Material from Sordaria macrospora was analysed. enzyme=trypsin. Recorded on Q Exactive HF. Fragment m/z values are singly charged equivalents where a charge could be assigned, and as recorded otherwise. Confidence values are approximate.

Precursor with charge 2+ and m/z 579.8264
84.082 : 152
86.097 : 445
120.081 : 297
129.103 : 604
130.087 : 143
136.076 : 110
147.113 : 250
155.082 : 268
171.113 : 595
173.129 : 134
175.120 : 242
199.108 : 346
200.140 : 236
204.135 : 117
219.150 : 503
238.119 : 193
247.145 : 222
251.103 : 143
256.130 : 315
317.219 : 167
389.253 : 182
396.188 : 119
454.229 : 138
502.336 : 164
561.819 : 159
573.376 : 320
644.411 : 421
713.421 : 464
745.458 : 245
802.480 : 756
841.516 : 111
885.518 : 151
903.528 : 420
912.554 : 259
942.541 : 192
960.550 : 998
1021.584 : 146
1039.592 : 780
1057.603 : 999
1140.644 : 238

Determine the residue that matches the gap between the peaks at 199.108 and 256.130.
gap=57.022; residue=glycine (G); residue mass=57.021

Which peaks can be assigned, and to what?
{"y1": 175.120, "y3": 389.253, "y4": 502.336, "y5": 573.376, "y6": 644.411, "y7": 745.458, "y8": 802.480, "y9": 903.528, "y10": 960.550, "y11": 1057.603, "b2": 199.108, "b3": 256.130, "y9-18": 885.518, "y10-18": 942.541, "y11-18": 1039.592, "b3-18": 238.119, "b5-18": 396.188, "a2": 171.113, "PG internal": 155.082, "L/I immonium": 86.097}

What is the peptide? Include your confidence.
1. TPGTGTAAILTR | 99%

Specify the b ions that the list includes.
b2 and b3.

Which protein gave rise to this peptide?
Proteasome component PRE6 (SMACR_02203, A0A8S8ZSW6), residues 198 to 209.